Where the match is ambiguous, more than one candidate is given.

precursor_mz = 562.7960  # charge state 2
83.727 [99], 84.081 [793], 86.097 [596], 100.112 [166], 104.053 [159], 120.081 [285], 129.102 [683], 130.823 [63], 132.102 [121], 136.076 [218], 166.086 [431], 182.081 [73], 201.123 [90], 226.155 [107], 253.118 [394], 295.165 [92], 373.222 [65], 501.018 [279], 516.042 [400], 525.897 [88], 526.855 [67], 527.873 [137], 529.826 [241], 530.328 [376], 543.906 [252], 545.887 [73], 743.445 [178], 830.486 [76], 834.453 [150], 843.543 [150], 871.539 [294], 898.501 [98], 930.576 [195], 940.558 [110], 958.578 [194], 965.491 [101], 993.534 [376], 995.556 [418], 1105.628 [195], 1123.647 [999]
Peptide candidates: {"MPQMKTLYL": "fairly high, 90%"}
Chemical formula: C51H85N11O13S2 | Precursor mass error: +0.4 ppm | Bond coverage: 3 of 8 | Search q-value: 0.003 | Organism: Homo sapiens | Measured neutral mass: 1123.577 Da | Residues whose order the peaks leave open: P2-L7
Interpreted peaks:
84.081: imm K-NH3
86.097: imm L/I
104.053: imm M
132.102: y1
136.076: imm Y
295.165: y2
993.534: y8
Apparently also in the isolation window: KPFKLSGLSF (2+), giving y1 166.086, b2 226.155, y2 253.118, b3 373.222, b8 871.539, y8 898.501, b9 958.578, y9 995.556

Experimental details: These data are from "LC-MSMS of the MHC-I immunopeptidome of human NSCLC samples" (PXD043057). This one is from Homo sapiens. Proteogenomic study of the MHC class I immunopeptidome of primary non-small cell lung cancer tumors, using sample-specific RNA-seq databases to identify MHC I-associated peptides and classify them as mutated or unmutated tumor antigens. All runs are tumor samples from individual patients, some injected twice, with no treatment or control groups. Recorded for this sample: material: lung tumor tissue; clinical group: non-small cell lung carcinoma; extract: MHC class I immunoprecipitation (W6/32), eluted peptides. Which protease was used? None; the peptides were measured undigested. Instrument for these spectra: orbitrap.